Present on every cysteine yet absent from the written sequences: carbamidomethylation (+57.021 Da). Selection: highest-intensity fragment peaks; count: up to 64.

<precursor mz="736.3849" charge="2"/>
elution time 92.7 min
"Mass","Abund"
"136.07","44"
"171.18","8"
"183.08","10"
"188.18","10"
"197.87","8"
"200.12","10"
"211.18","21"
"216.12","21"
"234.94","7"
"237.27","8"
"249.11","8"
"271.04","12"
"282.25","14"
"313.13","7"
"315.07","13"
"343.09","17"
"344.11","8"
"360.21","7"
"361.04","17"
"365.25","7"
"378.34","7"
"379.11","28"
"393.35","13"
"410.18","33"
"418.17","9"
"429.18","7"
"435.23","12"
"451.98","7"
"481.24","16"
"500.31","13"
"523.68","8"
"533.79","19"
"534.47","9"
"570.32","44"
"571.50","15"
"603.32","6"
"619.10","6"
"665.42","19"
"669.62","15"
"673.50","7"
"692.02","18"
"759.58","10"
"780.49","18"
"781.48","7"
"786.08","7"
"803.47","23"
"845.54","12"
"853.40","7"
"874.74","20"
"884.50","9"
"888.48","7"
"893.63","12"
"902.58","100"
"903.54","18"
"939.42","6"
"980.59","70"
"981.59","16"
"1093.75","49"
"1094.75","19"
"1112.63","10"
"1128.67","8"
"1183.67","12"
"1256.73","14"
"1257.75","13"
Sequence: NTYLSLDMVFIR - very high
Mods: none
Elemental formula: C67H106N16O19S
Calculated monoisotopic mass: 1470.7541 Da
Precursor error: +0.8 ppm
Bond coverage: 8 of 11
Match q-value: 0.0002
Observed mass: 1470.755 Da
Peak annotations:
136.07	imm Y
188.18	a2
216.12	b2
379.11	b3
435.23	y3
534.47	y4
665.42	y5
780.49	y6
781.48	y6 isotope
893.63	y7
980.59	y8
981.59	y8 isotope
1093.75	y9
1094.75	y9 isotope
1256.73	y10
1257.75	y10 isotope

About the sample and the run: The sample was prepared from Methylorubrum extorquens PA1. Experimental condition: strain: PA1; material: bacterial cells. Enzyme used for proteolysis: trypsin. Run on Orbitrap Fusion, fragmented with HCD. Fragment m/z values are accurate only to about 0.5.